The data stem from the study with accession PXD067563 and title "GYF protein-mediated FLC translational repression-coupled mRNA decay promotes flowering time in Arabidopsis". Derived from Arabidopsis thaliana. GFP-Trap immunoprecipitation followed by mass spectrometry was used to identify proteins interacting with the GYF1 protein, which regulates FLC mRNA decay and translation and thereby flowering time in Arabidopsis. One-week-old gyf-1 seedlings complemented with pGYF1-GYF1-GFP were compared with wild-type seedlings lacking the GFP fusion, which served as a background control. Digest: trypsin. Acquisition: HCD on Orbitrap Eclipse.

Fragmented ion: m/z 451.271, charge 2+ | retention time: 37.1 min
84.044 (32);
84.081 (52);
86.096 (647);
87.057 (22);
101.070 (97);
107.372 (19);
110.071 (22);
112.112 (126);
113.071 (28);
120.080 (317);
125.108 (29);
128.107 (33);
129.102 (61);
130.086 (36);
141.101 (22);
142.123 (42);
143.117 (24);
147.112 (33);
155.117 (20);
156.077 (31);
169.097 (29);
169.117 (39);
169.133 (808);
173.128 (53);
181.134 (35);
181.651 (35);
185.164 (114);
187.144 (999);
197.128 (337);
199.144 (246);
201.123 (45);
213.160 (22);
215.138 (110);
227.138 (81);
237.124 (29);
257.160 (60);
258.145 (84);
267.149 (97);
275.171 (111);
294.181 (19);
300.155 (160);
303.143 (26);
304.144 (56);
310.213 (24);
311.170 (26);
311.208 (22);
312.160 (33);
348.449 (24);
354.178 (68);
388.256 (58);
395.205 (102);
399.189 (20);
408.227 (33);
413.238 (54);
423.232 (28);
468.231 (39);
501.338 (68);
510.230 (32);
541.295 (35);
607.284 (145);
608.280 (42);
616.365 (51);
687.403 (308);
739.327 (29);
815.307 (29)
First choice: TIADIIQK (99%)
Modifications: none
Elemental formula: C40H72N10O13
Monoisotopic mass: 900.5280 Da
Intensity explained: 51%
Bond coverage: 6 of 7
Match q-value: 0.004
Order taken from the database: T1-I2
Annotation: imm(Q-NH3) at 84.04; imm(K-NH3) at 84.08; imm(L/I) at 86.10; imm(Q) at 101.07; y1-H2O+ at 129.10; y1-NH3+ at 130.09; y1+ at 147.11; a2+ at 187.14; b2-H2O+ at 197.13; b2+ at 215.14; y2-H2O+ at 257.16; y2-NH3+ at 258.15; y2+ at 275.17; int(IAD) at 300.16; y3+ at 388.26; int(IADI) at 413.24; y4+ at 501.34; y5+ at 616.37; y6+ at 687.40